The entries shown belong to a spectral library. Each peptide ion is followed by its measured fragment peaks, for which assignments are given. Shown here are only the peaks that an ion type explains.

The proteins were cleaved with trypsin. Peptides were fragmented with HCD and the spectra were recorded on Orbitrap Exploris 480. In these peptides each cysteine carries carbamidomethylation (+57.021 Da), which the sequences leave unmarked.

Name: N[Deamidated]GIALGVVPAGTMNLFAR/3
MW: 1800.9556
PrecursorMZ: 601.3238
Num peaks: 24
104.053 35 immonium M
120.081 91 immonium F
141.103 22 internal-PA-CO
169.097 45 internal-PA
169.133 30 internal-VP-CO
197.127 27 internal-VP
226.118 28 internal-PAG
258.147 24 a3
270.181 36 internal-LGV
339.170 27 b4-H2O
341.218 39 internal-ALGV
357.177 54 b4
393.220 33 y3
527.283 39 b6
539.273 31 y10^2+
620.348 61 y5
626.350 45 b7
725.426 44 b8
751.393 46 y6
852.436 33 y7
909.461 75 y8
980.504 55 y9
1059.532 39 y10-H2O
1077.543 100 y10
ID confidence: probable, 95%

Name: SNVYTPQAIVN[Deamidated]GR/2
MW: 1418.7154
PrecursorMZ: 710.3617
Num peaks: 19
101.071 8 immonium Q
136.075 21 immonium Y
175.119 19 y1
202.082 75 b2
232.141 15 y2
273.157 5 a3
301.150 39 b3
446.236 12 y4
464.211 6 b4
547.245 5 b5-H2O
548.232 5 b5-NH3
559.315 9 y5
565.264 9 b5
630.356 24 y6
701.357 19 p-H2O^2+
758.421 6 y7
855.467 100 y8
956.515 39 y9
1119.578 45 y10
ID confidence: probable, 95%